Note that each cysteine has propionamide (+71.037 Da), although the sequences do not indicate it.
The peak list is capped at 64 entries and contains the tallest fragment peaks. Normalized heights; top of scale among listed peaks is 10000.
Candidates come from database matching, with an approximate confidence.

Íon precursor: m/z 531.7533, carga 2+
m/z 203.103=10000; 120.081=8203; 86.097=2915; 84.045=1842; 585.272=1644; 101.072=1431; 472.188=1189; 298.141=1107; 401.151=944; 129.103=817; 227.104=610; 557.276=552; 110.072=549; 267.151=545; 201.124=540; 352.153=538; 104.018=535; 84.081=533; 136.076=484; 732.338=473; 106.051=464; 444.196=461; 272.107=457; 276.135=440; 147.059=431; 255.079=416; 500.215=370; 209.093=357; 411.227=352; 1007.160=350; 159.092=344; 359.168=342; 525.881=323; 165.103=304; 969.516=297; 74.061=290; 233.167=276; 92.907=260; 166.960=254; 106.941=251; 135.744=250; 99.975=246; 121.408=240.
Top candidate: CPEAIFQPS
Estimated probability: 50%
Lower-ranked matches: CPEALFQPS (50%)
The sequence fits with Ile and with Leu.
Precursor neutral mass: 1061.492 Da
Fragment annotation (top candidate): 106.051 is y1 | 203.103 is y2 | 272.107 is b2 | 401.151 is b3 | 472.188 is b4 | 585.272 is b5 | 732.338 is b6 | 147.059 is a1 | 444.196 is a4 | 557.276 is a5 | 209.093 is int. PE-H2O | 227.104 is int. PE | 276.135 is int. FQ | 298.141 is int. PEA | 411.227 is int. PEAI | 84.045 is Imm-E-H2O | 86.097 is Imm-L/I | 101.072 is Imm-Q | 120.081 is Imm-F

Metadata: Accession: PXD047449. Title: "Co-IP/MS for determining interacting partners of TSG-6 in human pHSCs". The biological source of the sample is Homo sapiens. Sample conditions: material: primary hepatic stellate cells; treatment: vehicle (PBS); time: 2 h; extract: anti-His tag co-immunoprecipitation. Digested with trypsin. Tandem mass spectra were obtained on Orbitrap Fusion by means of HCD fragmentation.